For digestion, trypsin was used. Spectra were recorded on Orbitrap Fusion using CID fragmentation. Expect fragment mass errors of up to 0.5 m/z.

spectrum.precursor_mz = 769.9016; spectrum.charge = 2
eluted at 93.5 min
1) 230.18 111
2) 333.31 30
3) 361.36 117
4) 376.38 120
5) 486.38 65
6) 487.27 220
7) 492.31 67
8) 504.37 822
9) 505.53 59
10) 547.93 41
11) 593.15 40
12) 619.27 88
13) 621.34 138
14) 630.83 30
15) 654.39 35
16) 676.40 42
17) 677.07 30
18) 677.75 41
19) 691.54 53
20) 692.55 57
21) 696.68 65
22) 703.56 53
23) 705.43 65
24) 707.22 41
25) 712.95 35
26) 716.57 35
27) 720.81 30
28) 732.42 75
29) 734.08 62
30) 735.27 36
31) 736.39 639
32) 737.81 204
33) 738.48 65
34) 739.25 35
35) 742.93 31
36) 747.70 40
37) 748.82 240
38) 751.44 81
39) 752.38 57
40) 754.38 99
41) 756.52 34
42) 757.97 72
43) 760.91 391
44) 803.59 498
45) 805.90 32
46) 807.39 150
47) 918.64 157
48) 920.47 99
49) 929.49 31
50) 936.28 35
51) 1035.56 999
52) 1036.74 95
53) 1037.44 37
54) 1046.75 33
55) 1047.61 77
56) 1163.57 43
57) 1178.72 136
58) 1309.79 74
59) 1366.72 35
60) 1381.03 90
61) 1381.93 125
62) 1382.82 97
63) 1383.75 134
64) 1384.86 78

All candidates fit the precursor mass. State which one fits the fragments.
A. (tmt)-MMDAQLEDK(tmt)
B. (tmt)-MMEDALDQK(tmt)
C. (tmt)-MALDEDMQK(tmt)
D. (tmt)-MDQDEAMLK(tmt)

Option B. Matched b and y ions by option: 7 for A, 16 for B, 6 for C and 5 for D.

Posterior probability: 99%
Identified fragments:
| m/z | ion |
|---|---|
| 333.31 | a1 |
| 361.36 | b1 |
| 376.38 | y1 |
| 486.38 | y2-H2O |
| 492.31 | b2 |
| 504.37 | y2 |
| 505.53 | y2 isotope |
| 619.27 | y3 |
| 621.34 | b3 |
| 736.39 | b4 |
| 760.91 | precursor-H2O^2+ |
| 803.59 | y5 |
| 807.39 | b5 |
| 918.64 | y6 |
| 920.47 | b6 |
| 1035.56 | b7 |
| 1036.74 | b7 isotope |
| 1047.61 | y7 |
| 1163.57 | b8 |
| 1178.72 | y8 |